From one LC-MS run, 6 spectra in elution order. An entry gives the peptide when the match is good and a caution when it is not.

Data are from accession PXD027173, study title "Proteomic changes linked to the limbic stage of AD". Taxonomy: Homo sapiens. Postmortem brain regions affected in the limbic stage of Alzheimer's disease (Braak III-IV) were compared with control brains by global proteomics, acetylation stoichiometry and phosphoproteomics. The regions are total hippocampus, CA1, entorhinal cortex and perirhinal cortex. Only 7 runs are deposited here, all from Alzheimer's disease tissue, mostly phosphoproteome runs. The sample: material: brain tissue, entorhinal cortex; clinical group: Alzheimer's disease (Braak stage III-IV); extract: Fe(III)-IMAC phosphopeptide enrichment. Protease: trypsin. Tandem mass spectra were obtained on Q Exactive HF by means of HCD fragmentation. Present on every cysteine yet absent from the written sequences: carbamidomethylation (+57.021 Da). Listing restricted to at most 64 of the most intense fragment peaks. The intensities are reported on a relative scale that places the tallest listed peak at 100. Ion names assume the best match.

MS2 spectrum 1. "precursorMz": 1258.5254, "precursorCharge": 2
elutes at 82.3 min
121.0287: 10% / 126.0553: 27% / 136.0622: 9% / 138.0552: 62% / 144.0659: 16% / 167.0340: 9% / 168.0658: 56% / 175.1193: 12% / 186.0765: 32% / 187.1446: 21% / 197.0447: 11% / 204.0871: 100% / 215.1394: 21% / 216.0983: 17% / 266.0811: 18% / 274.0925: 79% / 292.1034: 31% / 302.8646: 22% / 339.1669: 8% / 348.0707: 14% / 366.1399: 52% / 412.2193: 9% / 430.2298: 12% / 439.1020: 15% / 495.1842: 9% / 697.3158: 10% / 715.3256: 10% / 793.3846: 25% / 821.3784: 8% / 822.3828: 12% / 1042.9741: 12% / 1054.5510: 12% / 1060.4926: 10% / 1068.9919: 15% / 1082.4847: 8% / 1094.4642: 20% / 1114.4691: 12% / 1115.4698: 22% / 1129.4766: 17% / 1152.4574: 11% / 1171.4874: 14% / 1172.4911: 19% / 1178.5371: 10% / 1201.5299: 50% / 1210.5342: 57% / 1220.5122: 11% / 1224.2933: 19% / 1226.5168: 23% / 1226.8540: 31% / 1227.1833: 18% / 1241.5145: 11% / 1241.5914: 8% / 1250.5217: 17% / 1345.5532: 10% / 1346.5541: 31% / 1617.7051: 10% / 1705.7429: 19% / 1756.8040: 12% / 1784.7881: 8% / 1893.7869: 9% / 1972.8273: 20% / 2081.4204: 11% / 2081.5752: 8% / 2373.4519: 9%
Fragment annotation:
266.0811  y2 +SC
1114.4691  y10
215.1394  b2 +TL
430.2298  b4 +SQ
1171.4874  b11
1345.5532  b13 +SS
412.2193  b4-H2O
715.3256  b7-H2O
187.1446  a2
1172.4911  b11 iso1
First choice: TLSQSSESGT[+79.9663]LSSGPPGHTMEVSC
Match confidence: 30%
Next best: TLSQSSESGTLSS[+79.9663]GPPGHTMEVSC (prob. 15%); TLSQSSES[+79.9663]GTLSSGPPGHTMEVSC (prob. 15%); TLSQSSESGTLS[+79.9663]SGPPGHTMEVSC (prob. 10%)

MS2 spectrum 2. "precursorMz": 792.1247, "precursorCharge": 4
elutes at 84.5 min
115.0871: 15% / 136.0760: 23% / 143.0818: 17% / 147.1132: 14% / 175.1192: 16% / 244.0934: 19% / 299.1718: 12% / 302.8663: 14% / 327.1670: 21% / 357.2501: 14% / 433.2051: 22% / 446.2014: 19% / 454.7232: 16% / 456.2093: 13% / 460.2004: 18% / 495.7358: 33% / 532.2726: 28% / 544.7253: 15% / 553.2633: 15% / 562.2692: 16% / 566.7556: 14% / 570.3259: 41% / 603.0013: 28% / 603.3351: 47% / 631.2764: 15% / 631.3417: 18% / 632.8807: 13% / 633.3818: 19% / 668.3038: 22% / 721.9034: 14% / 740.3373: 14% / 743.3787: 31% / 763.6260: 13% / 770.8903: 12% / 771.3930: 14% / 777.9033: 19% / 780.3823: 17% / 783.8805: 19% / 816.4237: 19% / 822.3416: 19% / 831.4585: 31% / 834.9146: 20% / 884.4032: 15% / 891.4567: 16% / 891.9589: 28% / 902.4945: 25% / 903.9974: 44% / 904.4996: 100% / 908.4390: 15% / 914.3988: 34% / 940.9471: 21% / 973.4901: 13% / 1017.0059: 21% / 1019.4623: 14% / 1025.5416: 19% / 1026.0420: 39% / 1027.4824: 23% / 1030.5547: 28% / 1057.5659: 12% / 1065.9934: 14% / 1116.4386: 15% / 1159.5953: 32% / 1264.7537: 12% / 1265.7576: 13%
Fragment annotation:
147.1132  y1 +K
668.3038  y6
143.0818  b2 +AA
780.3823  b7
908.4390  b8 +Q
454.7232  b8^2
562.2692  b10^2 +QS
570.3259  y6-H3PO4
1159.5953  y13-H3PO4
834.9146  y18-H3PO4^2
891.4567  y19-H3PO4^2
1019.4623  b9-NH3
553.2633  b10-H2O^2
115.0871  a2
136.0760  imm(Y)
891.9589  y19-H3PO4^2 iso1
First choice: AAVSHWQQQSYLDSGIHSGATTTAPSLS[+79.9663]GK
Match confidence: 50%
Next best: AAVSHWQQQSYLDSGIHSGATTTAPS[+79.9663]LSGK (prob. 40%)
Protein's organism: Homo sapiens

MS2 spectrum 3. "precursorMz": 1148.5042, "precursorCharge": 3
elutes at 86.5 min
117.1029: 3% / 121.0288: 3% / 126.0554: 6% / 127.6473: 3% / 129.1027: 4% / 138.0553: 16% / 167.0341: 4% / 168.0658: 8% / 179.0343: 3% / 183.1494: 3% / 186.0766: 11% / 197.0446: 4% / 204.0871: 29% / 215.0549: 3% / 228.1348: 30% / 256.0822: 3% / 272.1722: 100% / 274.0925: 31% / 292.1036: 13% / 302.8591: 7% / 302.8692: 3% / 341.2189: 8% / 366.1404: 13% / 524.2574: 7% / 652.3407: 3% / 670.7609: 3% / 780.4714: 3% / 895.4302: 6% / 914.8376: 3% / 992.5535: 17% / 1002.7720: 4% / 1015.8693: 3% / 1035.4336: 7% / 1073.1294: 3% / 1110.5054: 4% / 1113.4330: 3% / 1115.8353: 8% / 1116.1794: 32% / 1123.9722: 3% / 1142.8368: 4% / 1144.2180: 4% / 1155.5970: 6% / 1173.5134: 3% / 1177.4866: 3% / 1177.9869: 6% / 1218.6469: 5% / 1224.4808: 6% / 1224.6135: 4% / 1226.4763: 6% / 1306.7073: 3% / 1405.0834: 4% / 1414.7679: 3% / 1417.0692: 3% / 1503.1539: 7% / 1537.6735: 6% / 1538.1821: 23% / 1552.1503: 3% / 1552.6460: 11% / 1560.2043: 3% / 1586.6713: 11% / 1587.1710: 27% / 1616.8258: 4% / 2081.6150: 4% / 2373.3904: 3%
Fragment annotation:
272.1722  y2 +PR
524.2574  y4 +HD
895.4302  y7 +EEI
1173.5134  y9 +YD
670.7609  y10^2 +S[+79.9663]
1113.4330  y18^2
1226.4763  y20^2 +PE
1552.1503  y26^2
228.1348  b2 +VQ
341.2189  b3 +I
780.4714  b7
992.5535  b9 +PD
1218.6469  b11 +PE
1414.7679  b13 +PV
1616.8258  b15 +SD
1586.6713  b27^2
1177.4866  y20-H3PO4^2
1405.0834  y24-H3PO4^2
1503.1539  y26-H3PO4^2
1537.6735  b27-H3PO4^2
1115.8353  prec-H3PO4^3
1142.8368  prec-NH3^3
652.3407  internal PVSRPD
1177.9869  y20-H3PO4^2 iso1
1587.1710  b27^2 iso1
First choice: VQIPVSRPDPEPVSDNEEDS[+79.9663]YDEEIHDPR
Match confidence: 90%
Next best: n/a
PTMs: phosphorylation on S20
Formula: C142H216N39O59P
Calculated mass: 3442.4838 Da
Error: +2.0 ppm
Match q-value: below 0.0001
Protein's organism: Homo sapiens

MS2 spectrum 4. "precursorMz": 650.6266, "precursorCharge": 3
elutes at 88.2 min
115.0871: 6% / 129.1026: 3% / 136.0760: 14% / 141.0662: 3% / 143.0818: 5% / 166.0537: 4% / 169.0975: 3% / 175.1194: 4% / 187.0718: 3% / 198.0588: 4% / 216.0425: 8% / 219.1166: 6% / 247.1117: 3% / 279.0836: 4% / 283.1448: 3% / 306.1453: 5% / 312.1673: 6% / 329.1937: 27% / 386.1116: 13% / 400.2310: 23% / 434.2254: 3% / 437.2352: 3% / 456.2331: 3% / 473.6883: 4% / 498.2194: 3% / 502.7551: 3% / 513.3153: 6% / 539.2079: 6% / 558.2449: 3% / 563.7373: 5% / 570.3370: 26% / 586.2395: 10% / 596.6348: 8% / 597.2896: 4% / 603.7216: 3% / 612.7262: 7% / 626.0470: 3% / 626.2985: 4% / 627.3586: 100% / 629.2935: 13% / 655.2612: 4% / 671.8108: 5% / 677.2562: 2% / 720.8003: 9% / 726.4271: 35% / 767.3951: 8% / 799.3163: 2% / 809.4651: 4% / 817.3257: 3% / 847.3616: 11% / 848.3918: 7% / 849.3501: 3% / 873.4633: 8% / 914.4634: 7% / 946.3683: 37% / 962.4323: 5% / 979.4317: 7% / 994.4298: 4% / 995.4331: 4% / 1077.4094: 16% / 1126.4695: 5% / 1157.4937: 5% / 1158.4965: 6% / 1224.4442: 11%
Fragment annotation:
175.1194  y1 +R
329.1937  y3 +PG
400.2310  y4 +A
513.3153  y5 +L
570.3370  y6 +G
627.3586  y7 +G
726.4271  y8 +V
873.4633  y9 +M[+15.9949]
437.2352  y9^2
502.7551  y10^2 +M
586.2395  b4
817.3257  b7 +SSG
946.3683  b8 +E
473.6883  b8^2
1077.4094  b9 +M
539.2079  b9^2
1224.4442  b10 +M[+15.9949]
612.7262  b10^2
312.1673  y3-NH3
809.4651  y9-CH4SO
655.2612  b5-H2O
799.3163  b7-H2O
848.3918  b8-H3PO4
979.4317  b9-H3PO4
1126.4695  b10-H3PO4
563.7373  b10-H3PO4^2
603.7216  b10-H2O^2
558.2449  a4
629.2935  prec-CH4SO^3
169.0975  internal AP
187.0718  internal GE
219.1166  internal M[+15.9949]V-CO
247.1117  internal M[+15.9949]V
279.0836  internal MM[+15.9949]
136.0760  imm(Y)
First choice: RS[+79.9663]YVSSGEMM[+15.9949]VGGLAPGR
Match confidence: 95%
Next best: n/a
PTMs: phosphorylation on S2 and oxidation on M10
Formula: C77H129N24O29PS2
Calculated mass: 1948.8536 Da
Error: +2.2 ppm
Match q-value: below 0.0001
Protein's organism: Homo sapiens

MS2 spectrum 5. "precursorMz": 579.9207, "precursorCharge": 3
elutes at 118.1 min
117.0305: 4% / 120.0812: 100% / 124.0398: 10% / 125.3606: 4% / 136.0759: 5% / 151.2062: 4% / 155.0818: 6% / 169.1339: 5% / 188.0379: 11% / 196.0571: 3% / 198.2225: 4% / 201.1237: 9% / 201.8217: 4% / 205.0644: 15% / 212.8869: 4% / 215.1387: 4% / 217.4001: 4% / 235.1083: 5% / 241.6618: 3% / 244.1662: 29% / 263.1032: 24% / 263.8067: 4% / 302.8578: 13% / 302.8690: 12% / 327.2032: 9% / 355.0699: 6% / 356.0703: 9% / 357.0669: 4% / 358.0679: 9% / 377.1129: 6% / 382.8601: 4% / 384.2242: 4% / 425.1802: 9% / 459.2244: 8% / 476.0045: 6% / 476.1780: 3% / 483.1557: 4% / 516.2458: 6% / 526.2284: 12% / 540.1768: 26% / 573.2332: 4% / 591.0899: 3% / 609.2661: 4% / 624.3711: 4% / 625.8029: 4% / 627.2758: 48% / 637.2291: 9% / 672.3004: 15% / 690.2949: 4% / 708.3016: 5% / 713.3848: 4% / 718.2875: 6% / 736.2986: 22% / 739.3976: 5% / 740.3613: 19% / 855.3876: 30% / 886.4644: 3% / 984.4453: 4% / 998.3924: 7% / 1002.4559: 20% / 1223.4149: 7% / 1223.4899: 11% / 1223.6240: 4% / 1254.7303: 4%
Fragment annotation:
244.1662  y2 +PK
425.1802  y3 +T[+79.9663]
526.2284  y4 +T
627.2758  y5 +T
740.3613  y6 +L
855.3876  y7 +D
1002.4559  y8 +F
205.0644  b2 +GM[+15.9949]
483.1557  b4 +YD
540.1768  b5 +G
637.2291  b6 +P
736.2986  b7 +V
998.3924  b9 +FD
327.2032  y3-H3PO4
609.2661  y5-H2O
984.4453  y8-H2O
476.1780  b5-CH4SO
573.2332  b6-CH4SO
672.3004  b7-CH4SO
718.2875  b7-H2O
708.3016  a7
155.0818  internal GP
215.1387  internal LT
235.1083  internal FD-CO
263.1032  internal FD
459.2244  internal PVFD
120.0812  imm(F)
136.0759  imm(Y)
First choice: GM[+15.9949]YDGPVFDLTTT[+79.9663]PK
Match confidence: 99%
Next best: n/a
PTMs: oxidation on M2 and phosphorylation on T13
Formula: C74H113N16O28PS
Calculated mass: 1736.7369 Da
Error: +2.0 ppm
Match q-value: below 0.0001
Protein's organism: Homo sapiens

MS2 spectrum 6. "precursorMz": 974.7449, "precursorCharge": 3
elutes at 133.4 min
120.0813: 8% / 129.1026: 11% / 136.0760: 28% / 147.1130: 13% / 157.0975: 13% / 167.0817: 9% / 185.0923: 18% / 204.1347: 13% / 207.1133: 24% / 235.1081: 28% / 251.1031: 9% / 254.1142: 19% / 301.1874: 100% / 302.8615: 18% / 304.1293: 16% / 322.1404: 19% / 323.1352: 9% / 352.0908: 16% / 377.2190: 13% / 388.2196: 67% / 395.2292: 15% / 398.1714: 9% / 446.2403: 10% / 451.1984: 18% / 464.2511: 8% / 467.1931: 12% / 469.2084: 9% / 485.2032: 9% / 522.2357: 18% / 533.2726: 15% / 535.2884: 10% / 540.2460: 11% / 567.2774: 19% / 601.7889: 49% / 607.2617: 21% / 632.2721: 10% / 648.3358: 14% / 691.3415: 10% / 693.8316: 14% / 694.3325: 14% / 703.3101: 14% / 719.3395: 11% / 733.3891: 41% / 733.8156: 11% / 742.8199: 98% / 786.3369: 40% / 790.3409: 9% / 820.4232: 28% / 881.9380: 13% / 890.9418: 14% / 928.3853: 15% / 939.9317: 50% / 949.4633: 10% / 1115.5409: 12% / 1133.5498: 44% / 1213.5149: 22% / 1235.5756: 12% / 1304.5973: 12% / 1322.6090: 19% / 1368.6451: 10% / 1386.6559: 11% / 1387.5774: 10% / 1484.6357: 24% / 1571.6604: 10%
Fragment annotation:
147.1130  y1 +K
204.1347  y2 +G
301.1874  y3 +P
388.2196  y4 +S
535.2884  y5 +F
733.3891  y7 +PT
820.4232  y8 +S
949.4633  y9 +E
1133.5498  y11 +PS
567.2774  y11^2
1387.5774  y13 +SS[+79.9663]
1484.6357  y14 +P
742.8199  y14^2
1571.6604  y15 +S
786.3369  y15^2
939.9317  y18^2 +PPL
235.1081  b2 +AY
322.1404  b3 +S
485.2032  b4 +Y
632.2721  b5 +F
703.3101  b6 +A
790.3409  b7 +S
129.1026  y1-H2O
1115.5409  y11-H2O
601.7889  y12-H3PO4^2
1386.6559  y14-H3PO4
693.8316  y14-H3PO4^2
733.8156  y14-H2O^2
890.9418  y18-H3PO4^2
304.1293  b3-H2O
467.1931  b4-H2O
207.1133  a2
157.0975  internal SP-CO
167.0817  internal SP-H2O
185.0923  internal SP
251.1031  internal YS
352.0908  internal SS[+79.9663]P
395.2292  internal PPLS
398.1714  internal SYF
469.2084  internal SYFA
120.0813  imm(F)
136.0760  imm(Y)
694.3325  y14-H3PO4^2 iso1
First choice: AYSYFASSS[+79.9663]PPLSPSS[+79.9663]PSESPTFSPGK
Match confidence: 80%
Next best: AYSYFASS[+79.9663]SPPLSPSS[+79.9663]PSESPTFSPGK (prob. 10%)
Protein's organism: Homo sapiens